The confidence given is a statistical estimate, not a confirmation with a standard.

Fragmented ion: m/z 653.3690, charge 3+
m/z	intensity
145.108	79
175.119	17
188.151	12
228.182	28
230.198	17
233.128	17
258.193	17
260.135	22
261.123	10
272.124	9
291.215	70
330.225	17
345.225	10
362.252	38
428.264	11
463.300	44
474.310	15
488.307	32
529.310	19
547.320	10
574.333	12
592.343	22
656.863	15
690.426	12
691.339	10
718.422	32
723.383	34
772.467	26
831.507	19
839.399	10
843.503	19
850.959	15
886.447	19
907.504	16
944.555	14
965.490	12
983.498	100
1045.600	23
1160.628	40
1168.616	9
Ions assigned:
291.215: y1
362.252: y2
463.300: y3
592.343: y4
723.383: y5
886.447: y6
983.498: y7
656.863: y9 2+
850.959: y13 2+
258.193: b1
345.225: b2
547.320: b4
488.307: b7 2+
574.333: y4-H2O
965.490: y7-H2O
428.264: b3-H2O
529.310: b4-H2O
230.198: a1
233.128: int(PY-CO)
261.123: int(PY)
330.225: int(GK[iTRAQ4plex])
145.108: cleaved tag
Best match: [iTRAQ4plex]-ISTTVGK[iTRAQ4plex]PYMETAK[iTRAQ4plex]
ID confidence: 0.99
Next best: none
PTMs: an iTRAQ 4-plex tag on the N-terminus, an iTRAQ 4-plex tag on K7 and an iTRAQ 4-plex tag on K14
Formula: C79[13C]9H148N19[15N]3O25S
Intensity explained: 65%
Bonds covered: 11 of 13
Organism: Mus musculus
Measured neutral mass: 1957.085 Da

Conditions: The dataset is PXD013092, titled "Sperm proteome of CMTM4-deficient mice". Species of origin: Mus musculus. Experimental condition: material: sperm; itraq mix: Cmtm4 knockout and wild type. The peptides result from digestion with trypsin. Measurements were performed with Q Exactive as the instrument.